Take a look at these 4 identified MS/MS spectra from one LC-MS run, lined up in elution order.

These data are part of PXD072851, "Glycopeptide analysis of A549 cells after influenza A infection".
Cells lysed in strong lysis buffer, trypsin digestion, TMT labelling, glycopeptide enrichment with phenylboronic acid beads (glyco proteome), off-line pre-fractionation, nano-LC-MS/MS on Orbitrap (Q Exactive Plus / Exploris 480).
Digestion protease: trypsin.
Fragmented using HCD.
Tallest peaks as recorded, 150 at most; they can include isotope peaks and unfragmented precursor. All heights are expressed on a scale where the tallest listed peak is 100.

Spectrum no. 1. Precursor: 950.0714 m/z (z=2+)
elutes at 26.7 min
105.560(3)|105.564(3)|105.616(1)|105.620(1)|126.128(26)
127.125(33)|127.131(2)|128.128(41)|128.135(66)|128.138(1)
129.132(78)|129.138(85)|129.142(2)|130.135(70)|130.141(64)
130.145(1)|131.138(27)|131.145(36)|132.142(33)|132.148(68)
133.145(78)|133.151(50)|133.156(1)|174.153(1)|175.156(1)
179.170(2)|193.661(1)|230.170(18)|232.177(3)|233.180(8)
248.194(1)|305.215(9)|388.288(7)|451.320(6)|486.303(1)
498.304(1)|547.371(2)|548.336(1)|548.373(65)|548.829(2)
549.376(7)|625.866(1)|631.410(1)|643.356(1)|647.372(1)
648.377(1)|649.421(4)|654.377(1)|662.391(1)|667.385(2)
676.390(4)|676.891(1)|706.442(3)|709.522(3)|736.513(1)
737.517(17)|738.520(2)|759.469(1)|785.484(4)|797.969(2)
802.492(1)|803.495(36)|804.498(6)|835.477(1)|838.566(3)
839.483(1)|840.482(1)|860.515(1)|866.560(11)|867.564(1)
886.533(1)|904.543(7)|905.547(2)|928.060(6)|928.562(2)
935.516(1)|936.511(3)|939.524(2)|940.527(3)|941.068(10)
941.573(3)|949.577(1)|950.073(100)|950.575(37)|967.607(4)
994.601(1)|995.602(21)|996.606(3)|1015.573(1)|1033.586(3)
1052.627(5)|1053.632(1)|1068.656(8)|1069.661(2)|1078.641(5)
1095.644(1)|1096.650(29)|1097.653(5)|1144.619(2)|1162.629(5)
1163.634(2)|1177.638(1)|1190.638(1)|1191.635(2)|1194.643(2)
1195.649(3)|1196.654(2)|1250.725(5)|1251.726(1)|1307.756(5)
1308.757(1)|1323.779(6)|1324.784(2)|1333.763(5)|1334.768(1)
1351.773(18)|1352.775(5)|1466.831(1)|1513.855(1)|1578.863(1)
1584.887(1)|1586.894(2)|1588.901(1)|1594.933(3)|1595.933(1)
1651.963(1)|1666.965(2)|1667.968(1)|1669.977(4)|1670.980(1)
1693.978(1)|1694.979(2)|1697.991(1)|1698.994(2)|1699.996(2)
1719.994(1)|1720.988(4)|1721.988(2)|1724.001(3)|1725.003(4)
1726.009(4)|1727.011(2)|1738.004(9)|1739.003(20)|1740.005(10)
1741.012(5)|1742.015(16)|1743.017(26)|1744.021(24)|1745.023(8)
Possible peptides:
1. (+304.21)-K(+304.21)EETPGTPK(+304.21) (high)
Bonds covered: 8 of 8; From protein: Translocation protein SEC62 (SEC62, Q99442); Neutral mass: 1898.128 Da; Order not shown by the fragments: none
Ion assignments: 126.128 (reporter); 127.125 (reporter); 127.131 (reporter); 128.128 (reporter); 128.135 (reporter); 128.138 (reporter); 129.132 (reporter); 129.138 (reporter); 129.142 (reporter); 130.135 (reporter); 130.141 (reporter); 130.145 (reporter); 131.138 (reporter); 131.145 (reporter); 132.142 (reporter); 132.148 (reporter); 133.145 (reporter); 133.151 (reporter); 133.156 (reporter); 305.215 (cleaved tag); 451.320 (y1); 548.373 (y2); 548.829 (b4^2+); 549.376 (y2 M+1); 625.866 (b6^2+); 631.410 (y3-18); 649.421 (y3); 667.385 (b7-18^2+); 676.390 (b7^2+); 676.891 (b7^2+ M+1); 706.442 (y4); 709.522 (a1); 737.517 (b1); 738.520 (b1 M+1); 785.484 (y5-18); 803.495 (y5); 804.498 (y5 M+1); 838.566 (a2); 866.560 (b2); 867.564 (b2 M+1); 886.533 (y6-18); 904.543 (y6); 905.547 (y6 M+1); 941.068 (precursor-18^2+); 941.573 (precursor-18^2+ M+1); 950.073 (precursor^2+); 950.575 (precursor^2+ M+1); 967.607 (a3); 995.602 (b3); 996.606 (b3 M+1); 1015.573 (y7-18); 1033.586 (y7); 1068.656 (a4); 1069.661 (a4 M+1); 1078.641 (b4-18); 1096.650 (b4); 1097.653 (b4 M+1); 1144.619 (y8-18); 1162.629 (y8); 1163.634 (y8 M+1); 1250.725 (b6); 1251.726 (b6 M+1); 1323.779 (a7); 1324.784 (a7 M+1); 1333.763 (b7-18); 1334.768 (b7-18 M+1); 1351.773 (b7); 1352.775 (b7 M+1)

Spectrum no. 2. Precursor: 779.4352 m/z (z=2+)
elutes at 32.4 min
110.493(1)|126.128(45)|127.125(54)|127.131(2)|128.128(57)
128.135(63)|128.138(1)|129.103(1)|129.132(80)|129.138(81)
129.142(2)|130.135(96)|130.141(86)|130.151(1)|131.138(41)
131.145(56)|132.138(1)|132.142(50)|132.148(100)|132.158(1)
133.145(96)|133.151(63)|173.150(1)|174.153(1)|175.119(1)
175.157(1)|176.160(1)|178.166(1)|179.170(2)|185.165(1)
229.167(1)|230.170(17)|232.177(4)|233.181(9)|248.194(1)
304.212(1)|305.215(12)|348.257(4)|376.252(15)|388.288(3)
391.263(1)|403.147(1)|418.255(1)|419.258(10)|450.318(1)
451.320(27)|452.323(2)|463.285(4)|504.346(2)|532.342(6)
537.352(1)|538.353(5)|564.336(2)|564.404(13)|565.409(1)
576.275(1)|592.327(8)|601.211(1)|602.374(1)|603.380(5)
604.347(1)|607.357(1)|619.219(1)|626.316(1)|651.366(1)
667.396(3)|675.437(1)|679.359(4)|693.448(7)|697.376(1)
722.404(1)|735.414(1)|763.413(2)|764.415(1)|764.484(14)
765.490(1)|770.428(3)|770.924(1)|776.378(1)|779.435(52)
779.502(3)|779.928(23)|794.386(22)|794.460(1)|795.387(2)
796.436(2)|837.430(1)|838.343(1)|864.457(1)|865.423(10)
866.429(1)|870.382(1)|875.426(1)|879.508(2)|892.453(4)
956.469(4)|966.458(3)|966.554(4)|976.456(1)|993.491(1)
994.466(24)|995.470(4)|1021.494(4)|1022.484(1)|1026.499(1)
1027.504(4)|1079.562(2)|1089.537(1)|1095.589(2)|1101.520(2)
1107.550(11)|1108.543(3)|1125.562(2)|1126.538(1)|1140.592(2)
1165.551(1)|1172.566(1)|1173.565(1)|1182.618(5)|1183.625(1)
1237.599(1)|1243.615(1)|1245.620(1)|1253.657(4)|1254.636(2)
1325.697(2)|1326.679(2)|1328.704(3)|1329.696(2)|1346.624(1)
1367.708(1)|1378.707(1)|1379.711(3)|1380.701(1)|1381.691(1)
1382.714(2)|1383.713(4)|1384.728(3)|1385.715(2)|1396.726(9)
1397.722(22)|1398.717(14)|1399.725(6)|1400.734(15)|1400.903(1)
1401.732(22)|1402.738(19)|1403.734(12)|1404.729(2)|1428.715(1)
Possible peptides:
1. (+304.21)-ASESDAEIK(+304.21) (high)
Bonds covered: 8 of 8; From protein: Cytospin-B (SPECC1, Q5M775); Neutral mass: 1556.856 Da; Order not shown by the fragments: none
Ion assignments: 126.128 (reporter); 127.125 (reporter); 127.131 (reporter); 128.128 (reporter); 128.135 (reporter); 128.138 (reporter); 129.132 (reporter); 129.138 (reporter); 129.142 (reporter); 130.135 (reporter); 130.141 (reporter); 131.138 (reporter); 131.145 (reporter); 132.138 (reporter); 132.142 (reporter); 132.148 (reporter); 133.145 (reporter); 133.151 (reporter); 305.215 (cleaved tag); 348.257 (a1); 376.252 (b1); 403.147 (internal-ESDA); 451.320 (y1); 452.323 (y1 M+1); 463.285 (b2); 564.336 (a3); 564.404 (y2); 565.409 (y2 M+1); 592.327 (b3); 651.366 (a4); 675.437 (y3-18); 679.359 (b4); 693.448 (y3); 764.484 (y4); 765.490 (y4 M+1); 770.428 (precursor-18^2+); 770.924 (precursor-18^2+ M+1); 776.378 (b5-18); 779.435 (precursor^2+); 794.386 (b5); 795.387 (b5 M+1); 837.430 (a6); 865.423 (b6); 866.429 (b6 M+1); 879.508 (y5); 976.456 (b7-18); 994.466 (b7); 995.470 (b7 M+1); 1079.562 (a8); 1089.537 (b8-18); 1095.589 (y7); 1107.550 (b8); 1182.618 (y8); 1183.625 (y8 M+1)
Likely co-fragmented peptide: (+304.21)-NLAC(+57.02)EESK(+304.21), charge 2, m/z 779.93; its peaks: 532.342 (b2); 538.353 (y2); 603.380 (b3); 667.396 (y3); 763.413 (b4); 796.436 (y4); 892.453 (b5); 956.469 (y5); 1021.494 (b6); 1027.504 (y6); 1140.592 (y7)

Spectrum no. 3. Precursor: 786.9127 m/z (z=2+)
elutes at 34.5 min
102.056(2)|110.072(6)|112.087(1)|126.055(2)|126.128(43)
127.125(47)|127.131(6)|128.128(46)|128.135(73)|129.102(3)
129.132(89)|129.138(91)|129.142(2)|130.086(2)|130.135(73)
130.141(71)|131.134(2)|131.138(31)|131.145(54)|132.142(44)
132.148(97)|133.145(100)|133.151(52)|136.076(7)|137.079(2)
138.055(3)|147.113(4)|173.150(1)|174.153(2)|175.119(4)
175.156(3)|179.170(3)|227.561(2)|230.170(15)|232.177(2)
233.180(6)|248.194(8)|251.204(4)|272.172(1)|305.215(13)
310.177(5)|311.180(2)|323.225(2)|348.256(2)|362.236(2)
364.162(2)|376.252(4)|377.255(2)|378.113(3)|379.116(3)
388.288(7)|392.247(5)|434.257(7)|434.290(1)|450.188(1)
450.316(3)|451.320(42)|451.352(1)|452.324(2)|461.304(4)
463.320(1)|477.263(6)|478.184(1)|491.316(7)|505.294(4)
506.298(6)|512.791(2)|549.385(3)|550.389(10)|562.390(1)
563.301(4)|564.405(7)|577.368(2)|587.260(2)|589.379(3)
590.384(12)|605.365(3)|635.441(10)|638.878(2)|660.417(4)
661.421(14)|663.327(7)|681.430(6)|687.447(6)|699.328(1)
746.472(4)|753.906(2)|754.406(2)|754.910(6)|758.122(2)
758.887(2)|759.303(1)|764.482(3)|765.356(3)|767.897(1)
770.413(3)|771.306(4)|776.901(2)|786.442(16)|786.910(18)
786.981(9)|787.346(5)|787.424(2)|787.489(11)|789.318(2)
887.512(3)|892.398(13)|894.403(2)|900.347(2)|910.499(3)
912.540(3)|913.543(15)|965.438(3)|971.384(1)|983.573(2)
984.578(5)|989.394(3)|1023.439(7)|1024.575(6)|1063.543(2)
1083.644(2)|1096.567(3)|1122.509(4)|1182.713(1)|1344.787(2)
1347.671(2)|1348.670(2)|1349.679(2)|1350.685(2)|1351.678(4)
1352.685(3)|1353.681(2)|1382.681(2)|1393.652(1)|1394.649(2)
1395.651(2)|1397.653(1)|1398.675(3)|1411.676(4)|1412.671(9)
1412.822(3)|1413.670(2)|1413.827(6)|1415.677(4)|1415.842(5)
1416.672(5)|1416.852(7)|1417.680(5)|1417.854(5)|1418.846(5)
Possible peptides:
1. (+304.21)-GDADNDMVK(+304.21) (high)
Bonds covered: 6 of 8; From protein: ATP-binding cassette sub-family A member 2 (ABCA2, Q9BZC7); Neutral mass: 1571.811 Da; Order not shown by the fragments: A3-D4, N5-D6
Ion assignments: 126.128 (reporter); 127.125 (reporter); 127.131 (reporter); 128.128 (reporter); 128.135 (reporter); 129.132 (reporter); 129.138 (reporter); 129.142 (reporter); 130.135 (reporter); 130.141 (reporter); 131.134 (reporter); 131.138 (reporter); 131.145 (reporter); 132.142 (reporter); 132.148 (reporter); 133.145 (reporter); 133.151 (reporter); 305.215 (cleaved tag); 362.236 (b1); 434.290 (y1-17); 451.320 (y1); 452.324 (y1 M+1); 477.263 (b2); 550.389 (y2); 663.327 (b4); 681.430 (y3); 786.910 (precursor^2+); 892.398 (b6); 910.499 (y5); 1023.439 (b7); 1096.567 (y7); 1122.509 (b8)
Likely co-fragmented peptide: (+304.21)-SVVAPEHVK(+304.21), charge 2, m/z 787.48; its peaks: 491.316 (b2); 590.384 (b3); 661.421 (b4); 687.447 (y3); 887.512 (b6); 913.543 (y5); 984.578 (y6); 1024.575 (b7); 1083.644 (y7); 1182.713 (y8)

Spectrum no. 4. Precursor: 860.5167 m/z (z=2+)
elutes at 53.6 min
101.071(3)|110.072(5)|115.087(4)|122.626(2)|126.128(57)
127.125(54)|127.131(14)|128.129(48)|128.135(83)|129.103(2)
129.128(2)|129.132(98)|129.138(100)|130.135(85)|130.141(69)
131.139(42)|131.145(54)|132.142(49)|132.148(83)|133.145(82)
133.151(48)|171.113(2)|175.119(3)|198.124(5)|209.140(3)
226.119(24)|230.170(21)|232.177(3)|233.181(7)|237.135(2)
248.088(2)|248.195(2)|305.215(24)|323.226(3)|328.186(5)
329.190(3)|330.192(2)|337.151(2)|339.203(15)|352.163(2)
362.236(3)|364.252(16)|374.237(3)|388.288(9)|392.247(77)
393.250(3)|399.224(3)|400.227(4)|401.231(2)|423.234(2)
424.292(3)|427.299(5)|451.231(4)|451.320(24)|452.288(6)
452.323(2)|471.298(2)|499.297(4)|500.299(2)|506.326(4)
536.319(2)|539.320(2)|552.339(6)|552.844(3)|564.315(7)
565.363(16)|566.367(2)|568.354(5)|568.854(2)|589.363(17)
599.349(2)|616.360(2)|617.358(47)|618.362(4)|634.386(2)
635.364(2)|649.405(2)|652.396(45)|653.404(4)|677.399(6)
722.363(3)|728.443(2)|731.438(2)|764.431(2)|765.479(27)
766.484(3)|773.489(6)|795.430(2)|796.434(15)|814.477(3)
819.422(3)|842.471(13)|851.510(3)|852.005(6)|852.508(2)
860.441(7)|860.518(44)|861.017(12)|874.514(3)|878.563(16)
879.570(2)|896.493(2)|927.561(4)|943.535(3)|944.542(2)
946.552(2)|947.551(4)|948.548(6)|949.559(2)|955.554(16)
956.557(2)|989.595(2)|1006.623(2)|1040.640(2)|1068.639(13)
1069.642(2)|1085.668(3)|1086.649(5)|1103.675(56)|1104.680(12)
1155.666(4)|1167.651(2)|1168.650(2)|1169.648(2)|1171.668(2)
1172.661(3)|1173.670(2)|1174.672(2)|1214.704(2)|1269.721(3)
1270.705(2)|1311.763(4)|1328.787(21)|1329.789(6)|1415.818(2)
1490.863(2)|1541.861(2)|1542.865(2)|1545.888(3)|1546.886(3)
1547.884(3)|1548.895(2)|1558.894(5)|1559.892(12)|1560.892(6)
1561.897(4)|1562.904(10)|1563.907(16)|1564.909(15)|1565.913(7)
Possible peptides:
1. (+304.21)-SPQPQLLSNK(+304.21) (high)
Bonds covered: 8 of 9; From protein: Leucine--tRNA ligase, mitochondrial (LARS2, Q15031); Neutral mass: 1719.019 Da; Order not shown by the fragments: P2-Q3
Ion assignments: 101.071 (imm Q); 126.128 (reporter); 127.125 (reporter); 127.131 (reporter); 128.129 (reporter); 128.135 (reporter); 129.128 (reporter); 129.132 (reporter); 129.138 (reporter); 130.135 (reporter); 130.141 (reporter); 131.139 (reporter); 131.145 (reporter); 132.142 (reporter); 132.148 (reporter); 133.145 (reporter); 133.151 (reporter); 198.124 (internal-PQ-28); 226.119 (internal-PQ); 305.215 (cleaved tag); 339.203 (internal-PQL); 364.252 (a1); 392.247 (b1); 393.250 (b1 M+1); 451.231 (internal-PQPQ); 451.320 (y1); 452.288 (internal-PQLL); 452.323 (y1 M+1); 539.320 (internal-PQLLS); 552.339 (y7^2+); 552.844 (y7^2+ M+1); 564.315 (internal-PQPQL); 565.363 (y2); 566.367 (y2 M+1); 589.363 (a3); 599.349 (b3-18); 617.358 (b3); 618.362 (b3 M+1); 634.386 (y3-18); 635.364 (y3-17); 652.396 (y3); 653.404 (y3 M+1); 677.399 (internal-PQPQLL); 765.479 (y4); 766.484 (y4 M+1); 814.477 (a5); 842.471 (b5); 851.510 (precursor-18^2+); 852.005 (precursor-17^2+); 852.508 (precursor-17^2+ M+1); 860.518 (precursor^2+); 861.017 (precursor^2+ M+1); 878.563 (y5); 879.570 (y5 M+1); 927.561 (a6); 955.554 (b6); 956.557 (b6 M+1); 989.595 (y6-17); 1006.623 (y6); 1040.640 (a7); 1068.639 (b7); 1069.642 (b7 M+1); 1085.668 (y7-18); 1086.649 (y7-17); 1103.675 (y7); 1104.680 (y7 M+1); 1155.666 (b8); 1214.704 (y8-17); 1269.721 (b9); 1311.763 (y9-17); 1328.787 (y9); 1329.789 (y9 M+1)